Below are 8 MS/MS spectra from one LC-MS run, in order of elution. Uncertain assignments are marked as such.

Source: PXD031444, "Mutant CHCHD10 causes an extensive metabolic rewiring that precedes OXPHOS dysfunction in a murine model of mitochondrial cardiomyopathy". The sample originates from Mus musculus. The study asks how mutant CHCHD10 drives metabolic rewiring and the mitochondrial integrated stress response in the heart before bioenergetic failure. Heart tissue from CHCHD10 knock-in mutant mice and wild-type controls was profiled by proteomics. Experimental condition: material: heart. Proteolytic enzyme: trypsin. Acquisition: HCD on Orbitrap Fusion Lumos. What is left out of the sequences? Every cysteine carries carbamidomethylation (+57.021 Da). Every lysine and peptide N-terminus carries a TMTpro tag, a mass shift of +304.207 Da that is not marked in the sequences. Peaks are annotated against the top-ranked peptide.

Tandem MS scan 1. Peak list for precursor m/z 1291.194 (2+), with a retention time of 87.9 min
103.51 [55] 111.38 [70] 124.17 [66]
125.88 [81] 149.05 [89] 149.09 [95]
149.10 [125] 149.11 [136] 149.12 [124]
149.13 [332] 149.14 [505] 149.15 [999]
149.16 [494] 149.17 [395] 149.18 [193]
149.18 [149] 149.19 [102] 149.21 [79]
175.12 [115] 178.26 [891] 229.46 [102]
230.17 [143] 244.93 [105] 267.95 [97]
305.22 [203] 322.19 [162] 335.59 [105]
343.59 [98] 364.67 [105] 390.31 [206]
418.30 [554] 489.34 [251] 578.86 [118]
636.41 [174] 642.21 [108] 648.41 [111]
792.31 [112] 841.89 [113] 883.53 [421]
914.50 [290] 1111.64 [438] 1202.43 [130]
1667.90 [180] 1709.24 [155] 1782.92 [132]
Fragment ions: y1 at 175.12, cleaved tag at 305.22, y2 at 322.19, a1 at 390.31, b1 at 418.30, b2 at 489.34, b3 at 636.41, y4 at 883.53, b5 at 914.50, y6 at 1111.64, y11 at 1667.90, y12 at 1782.92
Putative peptide: LAFYDLQEADLDKEFR - 99%
Modifications: only the fixed ones
Calculated mass: 2580.3721 Da
Cleavages seen: 9 of 15
Protein: 2-oxoglutarate dehydrogenase-like, mitochondrial (Ogdhl, B2RXT3)
Organism: Mus musculus

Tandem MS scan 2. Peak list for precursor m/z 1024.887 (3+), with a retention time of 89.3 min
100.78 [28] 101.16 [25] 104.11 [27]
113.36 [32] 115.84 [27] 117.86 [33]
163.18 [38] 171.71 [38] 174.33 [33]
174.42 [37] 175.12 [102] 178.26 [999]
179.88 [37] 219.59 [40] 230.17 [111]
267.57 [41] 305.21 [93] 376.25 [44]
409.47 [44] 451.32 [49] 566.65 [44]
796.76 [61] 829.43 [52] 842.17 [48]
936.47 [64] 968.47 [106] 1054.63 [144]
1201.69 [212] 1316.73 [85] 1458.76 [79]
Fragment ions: y1 at 175.12, cleaved tag at 305.21, b1 at 376.25, b10++ at 829.43, b12++ at 936.47, b7 at 968.47, y10 at 1054.63, y11 at 1201.69, y12 at 1316.73
Putative peptide: AGYAGEDCPKVDFPTAIGVVLER - 90%
Modifications: only the fixed ones
Calculated mass: 3071.6247 Da
Cleavages seen: 7 of 22
Protein: Actin-like protein 6A (Actl6a, Q9Z2N8)
Organism: Mus musculus

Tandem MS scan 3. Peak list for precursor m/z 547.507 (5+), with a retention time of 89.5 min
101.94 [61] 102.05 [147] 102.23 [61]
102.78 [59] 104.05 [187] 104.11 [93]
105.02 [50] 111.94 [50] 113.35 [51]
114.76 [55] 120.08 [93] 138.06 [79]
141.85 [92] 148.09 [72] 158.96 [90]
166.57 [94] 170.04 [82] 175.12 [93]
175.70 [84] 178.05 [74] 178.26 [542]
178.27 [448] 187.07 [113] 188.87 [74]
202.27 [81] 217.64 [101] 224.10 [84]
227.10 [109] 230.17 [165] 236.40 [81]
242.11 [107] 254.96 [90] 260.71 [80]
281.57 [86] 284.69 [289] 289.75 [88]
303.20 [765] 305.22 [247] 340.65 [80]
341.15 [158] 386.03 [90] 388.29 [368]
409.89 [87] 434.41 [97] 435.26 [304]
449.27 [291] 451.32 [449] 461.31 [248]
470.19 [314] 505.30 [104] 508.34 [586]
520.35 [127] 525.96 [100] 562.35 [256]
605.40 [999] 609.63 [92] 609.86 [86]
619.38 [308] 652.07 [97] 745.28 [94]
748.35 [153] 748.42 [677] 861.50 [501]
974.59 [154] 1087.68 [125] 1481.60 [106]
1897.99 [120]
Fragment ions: imm(E) at 102.05, imm(M) at 104.05, internal-GE at 187.07, internal-PGS-H2O at 224.10, internal-PE at 227.10, internal-PGS at 242.11, y3++ at 303.20, cleaved tag at 305.22, internal-PEN at 341.15, b2 at 449.27, y1 at 451.32, internal-PENE at 470.19, y2 at 508.34, b3 at 562.35, y3 at 605.40, b4 at 619.38, b5 at 748.42, b6 at 861.50, b7 at 974.59, b8 at 1087.68
Putative peptide: SGLGELILPENEPGSSIMPGK - 99%
Modifications: only the fixed ones
Calculated mass: 2732.4916 Da
Cleavages seen: 10 of 20
Protein: Fumarate hydratase, mitochondrial (Fh, P97807)
Organism: Mus musculus

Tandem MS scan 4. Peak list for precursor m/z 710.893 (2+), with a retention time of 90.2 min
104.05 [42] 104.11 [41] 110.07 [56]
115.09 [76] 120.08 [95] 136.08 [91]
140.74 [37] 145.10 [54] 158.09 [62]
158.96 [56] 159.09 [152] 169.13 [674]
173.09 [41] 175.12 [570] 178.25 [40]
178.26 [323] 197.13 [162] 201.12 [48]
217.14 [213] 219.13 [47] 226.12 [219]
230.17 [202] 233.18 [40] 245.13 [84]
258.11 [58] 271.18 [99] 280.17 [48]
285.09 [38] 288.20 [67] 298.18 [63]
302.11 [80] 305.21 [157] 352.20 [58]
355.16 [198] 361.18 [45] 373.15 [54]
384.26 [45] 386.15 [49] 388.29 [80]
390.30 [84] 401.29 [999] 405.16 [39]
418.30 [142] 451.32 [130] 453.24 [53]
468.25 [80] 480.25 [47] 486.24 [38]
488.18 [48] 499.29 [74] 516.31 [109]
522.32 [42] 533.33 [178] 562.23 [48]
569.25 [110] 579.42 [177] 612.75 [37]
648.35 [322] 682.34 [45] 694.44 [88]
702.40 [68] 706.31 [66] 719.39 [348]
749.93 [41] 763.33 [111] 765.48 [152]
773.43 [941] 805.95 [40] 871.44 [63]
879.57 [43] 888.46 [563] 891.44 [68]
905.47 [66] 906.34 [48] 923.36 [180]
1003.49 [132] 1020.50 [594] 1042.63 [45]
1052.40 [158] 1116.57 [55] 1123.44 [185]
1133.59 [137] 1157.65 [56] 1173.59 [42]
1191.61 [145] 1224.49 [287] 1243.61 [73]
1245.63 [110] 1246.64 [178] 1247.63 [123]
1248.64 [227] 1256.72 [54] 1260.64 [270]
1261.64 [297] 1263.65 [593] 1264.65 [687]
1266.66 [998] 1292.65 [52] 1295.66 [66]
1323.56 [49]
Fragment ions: y1-NH3 at 158.09, imm(W) at 159.09, y1 at 175.12, y2-NH3 at 271.18, y2 at 288.20, cleaved tag at 305.21, internal-DAW at 373.15, y3-NH3 at 384.26, a1 at 390.30, y3 at 401.29, b1 at 418.30, internal-AWDL at 486.24, internal-DDAW at 488.18, y4-NH3 at 499.29, y4 at 516.31, b2 at 533.33, b3 at 648.35, y5 at 702.40, b4 at 719.39, y6 at 773.43, y7-NH3 at 871.44, y7 at 888.46, b5 at 905.47, y8 at 1003.49, b6 at 1020.50, b7 at 1133.59
Putative peptide: LDDAWDLLR - 99%
Modifications: only the fixed ones
Calculated mass: 1419.7683 Da
Cleavages seen: 8 of 8
Protein: Laminin subunit alpha-2 (Lama2, Q60675)
Organism: Mus musculus

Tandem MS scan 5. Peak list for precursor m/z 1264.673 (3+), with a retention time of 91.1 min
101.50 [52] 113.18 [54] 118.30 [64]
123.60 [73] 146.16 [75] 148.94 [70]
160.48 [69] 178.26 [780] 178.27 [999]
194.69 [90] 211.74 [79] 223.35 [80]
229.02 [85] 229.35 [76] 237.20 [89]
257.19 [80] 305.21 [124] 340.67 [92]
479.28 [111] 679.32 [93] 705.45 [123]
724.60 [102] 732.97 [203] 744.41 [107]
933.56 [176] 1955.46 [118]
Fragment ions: cleaved tag at 305.21, b2 at 479.28, b4 at 705.45, b8++ at 732.97, b6 at 933.56
Putative peptide: SSILLDVKPWDDETDMTKLEECVR - 60%

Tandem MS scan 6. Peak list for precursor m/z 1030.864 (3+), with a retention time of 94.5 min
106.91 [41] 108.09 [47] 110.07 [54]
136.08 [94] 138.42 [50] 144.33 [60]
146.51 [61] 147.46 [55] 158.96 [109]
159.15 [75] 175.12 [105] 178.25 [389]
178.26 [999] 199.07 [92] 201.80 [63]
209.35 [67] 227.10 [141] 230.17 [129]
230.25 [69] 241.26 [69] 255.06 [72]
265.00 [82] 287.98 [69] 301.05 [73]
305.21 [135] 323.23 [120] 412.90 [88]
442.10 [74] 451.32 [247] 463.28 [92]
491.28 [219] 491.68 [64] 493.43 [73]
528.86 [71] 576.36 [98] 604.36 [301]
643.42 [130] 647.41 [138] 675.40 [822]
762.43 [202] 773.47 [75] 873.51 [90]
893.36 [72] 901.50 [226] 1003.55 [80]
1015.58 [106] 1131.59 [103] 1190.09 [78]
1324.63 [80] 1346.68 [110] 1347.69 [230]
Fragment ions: y1 at 175.12, cleaved tag at 305.21, a2 at 463.28, b2 at 491.28, a3 at 576.36, b3 at 604.36, y5 at 643.42, a4 at 647.41, b4 at 675.40, y7 at 873.51, b6 at 901.50, y9 at 1131.59, y11 at 1346.68
Putative peptide: GELAPELGEDTQSLSQEETELELLR - 90%
Modifications: only the fixed ones
Calculated mass: 3089.5577 Da
Cleavages seen: 9 of 24
Protein: DNA polymerase delta subunit 4 (Pold4, Q9CWP8)
Organism: Mus musculus

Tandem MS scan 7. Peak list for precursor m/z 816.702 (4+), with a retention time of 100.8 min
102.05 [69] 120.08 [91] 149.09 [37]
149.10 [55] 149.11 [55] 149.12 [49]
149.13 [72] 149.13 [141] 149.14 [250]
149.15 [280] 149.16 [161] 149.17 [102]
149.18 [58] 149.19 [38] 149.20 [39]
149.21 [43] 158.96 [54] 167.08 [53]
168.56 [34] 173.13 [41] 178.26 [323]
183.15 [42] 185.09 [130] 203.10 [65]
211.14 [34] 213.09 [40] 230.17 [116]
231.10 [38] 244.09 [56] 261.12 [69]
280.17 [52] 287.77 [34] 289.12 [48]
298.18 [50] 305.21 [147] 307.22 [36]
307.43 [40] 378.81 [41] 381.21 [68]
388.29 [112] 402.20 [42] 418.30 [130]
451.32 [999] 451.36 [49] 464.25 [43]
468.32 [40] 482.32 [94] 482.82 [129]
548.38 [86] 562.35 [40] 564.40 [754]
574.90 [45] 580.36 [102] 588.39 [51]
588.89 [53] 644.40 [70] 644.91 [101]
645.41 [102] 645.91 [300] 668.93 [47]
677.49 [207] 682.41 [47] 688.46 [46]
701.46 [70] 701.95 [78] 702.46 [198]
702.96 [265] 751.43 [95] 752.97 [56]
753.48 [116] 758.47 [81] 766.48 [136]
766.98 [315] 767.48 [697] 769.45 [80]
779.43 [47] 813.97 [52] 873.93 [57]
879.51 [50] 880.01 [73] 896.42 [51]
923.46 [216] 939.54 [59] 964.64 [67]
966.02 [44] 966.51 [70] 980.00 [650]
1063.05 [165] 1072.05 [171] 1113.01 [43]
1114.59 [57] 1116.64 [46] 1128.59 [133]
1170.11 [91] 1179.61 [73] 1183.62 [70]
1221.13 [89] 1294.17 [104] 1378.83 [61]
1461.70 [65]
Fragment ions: imm(E) at 102.05, internal-LPS-H2O at 280.17, internal-LPS at 298.18, cleaved tag at 305.21, b1 at 418.30, y1 at 451.32, y2 at 564.40, y3 at 677.49, b3 at 682.41, b4-H2O at 751.43, b4 at 769.45, b12++ at 873.93, b13++ at 923.46, b6 at 939.54, b14++ at 980.00, b16-H2O++ at 1063.05, b16++ at 1072.05, b17++ at 1128.59, b18-H2O++ at 1170.11, b8 at 1183.62, b19-NH3++ at 1221.13, b20++ at 1294.17, b10 at 1461.70
Putative peptide: IYTSIGEDYDERVLPSITTEILK - 99%
Modifications: only the fixed ones
Calculated mass: 3262.7834 Da
Cleavages seen: 14 of 22
Protein: Prohibitin 1 (Phb1, P67778)
Organism: Mus musculus

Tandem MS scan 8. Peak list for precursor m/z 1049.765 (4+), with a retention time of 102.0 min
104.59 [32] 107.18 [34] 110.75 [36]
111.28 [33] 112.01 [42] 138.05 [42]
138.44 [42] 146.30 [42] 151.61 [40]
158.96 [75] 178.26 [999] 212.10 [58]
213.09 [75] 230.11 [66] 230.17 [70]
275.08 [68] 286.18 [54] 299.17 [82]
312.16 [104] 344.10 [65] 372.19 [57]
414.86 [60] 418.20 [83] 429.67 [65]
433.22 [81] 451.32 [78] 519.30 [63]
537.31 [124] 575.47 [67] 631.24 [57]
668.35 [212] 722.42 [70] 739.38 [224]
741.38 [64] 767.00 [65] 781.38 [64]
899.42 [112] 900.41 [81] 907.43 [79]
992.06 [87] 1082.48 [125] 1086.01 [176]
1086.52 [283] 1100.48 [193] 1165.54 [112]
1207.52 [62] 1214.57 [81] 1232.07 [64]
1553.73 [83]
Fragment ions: internal-CGG at 275.08, internal-NAL at 299.17, internal-VPD at 312.16, y7-NH3++ at 372.19, y4 at 418.20, b2-H2O at 519.30, b2 at 537.31, b3 at 668.35, b4 at 739.38, b5 at 899.42, b8-H2O at 1082.48, y19++ at 1086.01, y19++ isotope at 1086.52, b8 at 1100.48, y10 at 1165.54
Putative peptide: TMMACGGSIQTSVNALVPDVLGHCQVFEETQIGGER - 60%